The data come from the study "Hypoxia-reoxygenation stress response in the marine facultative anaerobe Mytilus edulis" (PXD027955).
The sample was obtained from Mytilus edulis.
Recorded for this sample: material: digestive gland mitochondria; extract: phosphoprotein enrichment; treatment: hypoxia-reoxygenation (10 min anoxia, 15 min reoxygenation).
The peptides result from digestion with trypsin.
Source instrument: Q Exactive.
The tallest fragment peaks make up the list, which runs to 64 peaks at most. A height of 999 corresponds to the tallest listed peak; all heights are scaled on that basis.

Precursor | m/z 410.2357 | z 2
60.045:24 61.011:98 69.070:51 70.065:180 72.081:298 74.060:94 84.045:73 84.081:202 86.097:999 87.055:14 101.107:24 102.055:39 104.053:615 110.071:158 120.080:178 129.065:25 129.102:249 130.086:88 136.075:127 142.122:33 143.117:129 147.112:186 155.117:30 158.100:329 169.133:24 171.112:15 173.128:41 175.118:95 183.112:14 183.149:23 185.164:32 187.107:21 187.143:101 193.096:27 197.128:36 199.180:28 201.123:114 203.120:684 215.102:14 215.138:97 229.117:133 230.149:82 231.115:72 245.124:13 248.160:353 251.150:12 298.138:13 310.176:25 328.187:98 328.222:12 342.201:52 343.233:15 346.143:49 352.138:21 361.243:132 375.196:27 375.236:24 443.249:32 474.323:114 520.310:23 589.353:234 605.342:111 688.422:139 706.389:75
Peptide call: MVDIITK (99%)
Modified residues: none
Monoisotopic mass: 818.4572 Da
Matched intensity: 71%
Bonds covered: 6 of 6
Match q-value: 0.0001
Peak labels:
m/z 72.08: imm. V
m/z 74.06: imm. T
m/z 84.08: imm. K-NH3
m/z 86.10: imm. L/I
m/z 101.11: imm. K
m/z 104.05: imm. M
m/z 129.10: y1-H2O
m/z 130.09: y1-NH3
m/z 147.11: y1
m/z 187.11: int. VD-CO
m/z 187.14: int. IT-CO
m/z 197.13: int. IT-H2O
m/z 201.12: int. DI-CO
m/z 203.12: a2
m/z 215.10: int. VD
m/z 215.14: int. IT
m/z 229.12: int. DI
m/z 230.15: y2-H2O
m/z 231.12: b2
m/z 248.16: y2
m/z 328.19: int. VDI
m/z 328.22: int. IIT
m/z 342.20: int. DII
m/z 343.23: y3-H2O
m/z 346.14: b3
m/z 361.24: y3
m/z 443.25: int. DIIT
m/z 474.32: y4
m/z 589.35: y5
m/z 688.42: y6